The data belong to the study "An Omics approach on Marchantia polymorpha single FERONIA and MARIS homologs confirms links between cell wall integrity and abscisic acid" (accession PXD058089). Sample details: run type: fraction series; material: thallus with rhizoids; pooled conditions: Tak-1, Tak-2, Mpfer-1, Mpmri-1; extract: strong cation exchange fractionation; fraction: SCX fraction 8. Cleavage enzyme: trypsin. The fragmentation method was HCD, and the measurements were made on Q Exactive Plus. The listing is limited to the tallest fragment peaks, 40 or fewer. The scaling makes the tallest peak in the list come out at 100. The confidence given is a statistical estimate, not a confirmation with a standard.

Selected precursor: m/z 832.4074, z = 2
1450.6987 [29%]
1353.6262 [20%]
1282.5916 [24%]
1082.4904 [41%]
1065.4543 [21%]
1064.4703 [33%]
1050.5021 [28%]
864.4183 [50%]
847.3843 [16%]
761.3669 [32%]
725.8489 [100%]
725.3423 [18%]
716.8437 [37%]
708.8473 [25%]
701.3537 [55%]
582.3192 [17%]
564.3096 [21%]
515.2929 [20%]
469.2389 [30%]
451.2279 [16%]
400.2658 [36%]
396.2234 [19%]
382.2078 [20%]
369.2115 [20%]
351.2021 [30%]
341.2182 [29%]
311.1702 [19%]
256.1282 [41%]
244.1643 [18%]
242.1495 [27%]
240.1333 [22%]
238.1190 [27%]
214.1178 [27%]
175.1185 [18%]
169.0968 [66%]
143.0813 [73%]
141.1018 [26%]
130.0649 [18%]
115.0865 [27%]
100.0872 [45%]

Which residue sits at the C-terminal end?
Lysine (K).

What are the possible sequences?
1. AAAPASIW[Dioxidation]YGEDRPK - very likely

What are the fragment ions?
m/z 244.1643: y2
m/z 400.2658: y3
m/z 515.2929: y4
m/z 701.3537: y6
m/z 864.4183: y7
m/z 1082.4904: y8
m/z 1282.5916: y10
m/z 1353.6262: y11
m/z 1450.6987: y12
m/z 725.8489: y12^2
m/z 761.3669: y13^2
m/z 143.0813: b2
m/z 214.1178: b3
m/z 311.1702: b4
m/z 382.2078: b5
m/z 469.2389: b6
m/z 582.3192: b7
m/z 847.3843: y7-NH3
m/z 1064.4703: y8-H2O
m/z 1065.4543: y8-NH3
m/z 716.8437: y12-H2O^2
m/z 451.2279: b6-H2O
m/z 564.3096: b7-H2O
m/z 115.0865: a2
m/z 141.1018: int(AP-CO)
m/z 169.0968: int(AP)
m/z 238.1190: int(PAS-H2O)
m/z 240.1333: int(AAP)
m/z 256.1282: int(PAS)
m/z 369.2115: int(PASI)

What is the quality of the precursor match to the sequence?
The expected m/z is 832.4074, making the error 0.0 ppm.